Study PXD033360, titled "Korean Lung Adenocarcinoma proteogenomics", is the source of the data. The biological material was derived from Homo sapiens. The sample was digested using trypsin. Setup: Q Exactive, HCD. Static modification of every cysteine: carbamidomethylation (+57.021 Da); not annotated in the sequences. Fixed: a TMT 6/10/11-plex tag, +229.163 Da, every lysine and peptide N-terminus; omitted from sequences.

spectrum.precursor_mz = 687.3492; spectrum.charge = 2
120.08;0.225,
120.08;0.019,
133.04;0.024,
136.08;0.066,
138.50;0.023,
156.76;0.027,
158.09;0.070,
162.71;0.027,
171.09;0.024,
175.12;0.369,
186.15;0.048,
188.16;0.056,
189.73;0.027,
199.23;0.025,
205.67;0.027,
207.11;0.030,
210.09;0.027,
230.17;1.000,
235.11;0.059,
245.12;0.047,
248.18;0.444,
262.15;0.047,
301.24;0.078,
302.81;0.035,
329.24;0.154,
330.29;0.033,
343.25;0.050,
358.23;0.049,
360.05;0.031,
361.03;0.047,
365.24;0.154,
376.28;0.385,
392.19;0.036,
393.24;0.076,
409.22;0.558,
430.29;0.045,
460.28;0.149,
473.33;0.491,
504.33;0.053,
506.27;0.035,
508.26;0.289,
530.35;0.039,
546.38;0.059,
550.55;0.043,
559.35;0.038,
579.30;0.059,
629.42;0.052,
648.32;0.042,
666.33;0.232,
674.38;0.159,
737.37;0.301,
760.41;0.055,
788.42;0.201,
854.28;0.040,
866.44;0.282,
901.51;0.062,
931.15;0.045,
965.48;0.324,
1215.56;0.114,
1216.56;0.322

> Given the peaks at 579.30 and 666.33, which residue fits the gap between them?
Observed 87.03, residue mass 87.03, matched to serine (S).

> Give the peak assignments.
175.12,y1
262.15,y2
409.22,y3
866.44,y8
393.24,b1
508.26,b2
579.30,b3
666.33,b4
737.37,b5
965.48,b7
158.09,y1-NH3
245.12,y2-NH3
392.19,y3-NH3
648.32,b4-H2O
365.24,a1
207.11,int(FS-CO)
235.11,int(FS)
120.08,F immonium
136.08,Y immonium
230.17,tag ion

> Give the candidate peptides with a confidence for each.
1) YDASAIDFSR - 0.99